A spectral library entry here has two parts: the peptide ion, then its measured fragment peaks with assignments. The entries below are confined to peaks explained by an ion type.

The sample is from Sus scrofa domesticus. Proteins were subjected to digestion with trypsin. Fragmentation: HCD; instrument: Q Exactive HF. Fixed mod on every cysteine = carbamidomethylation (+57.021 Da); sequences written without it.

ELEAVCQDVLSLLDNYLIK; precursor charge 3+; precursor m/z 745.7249
147.113=312 [y1+] / 173.129=373 [internal LS-CO] /
199.181=404 [internal LL-CO] / 201.088=268 [internal EA] /
201.123=235 [internal LS] / 215.139=536 [a2+] /
225.123=538 [b2-H2O+] / 227.176=678 [internal LL] /
243.134=265 [b2+] / 260.197=271 [y2+] /
289.096=257 [internal CQ] / 343.162=330 [internal QDV] /
354.168=840 [b3-H2O+] / 373.282=329 [y3+] /
391.194=265 [internal NYL] / 393.138=457 [internal DNY] /
404.123=894 [internal CQD] / 425.204=629 [b4-H2O+] /
503.191=604 [internal VCQD] / 506.226=370 [internal LDNY] /
542.281=421 [b5+] / 650.387=308 [y5+] /
765.413=789 [y6+] / 878.497=1000 [y7+] /
945.397=479 [b8+] / 1078.604=580 [y9+] /
1191.686=400 [y10+]
Estimated confidence: secure, 99%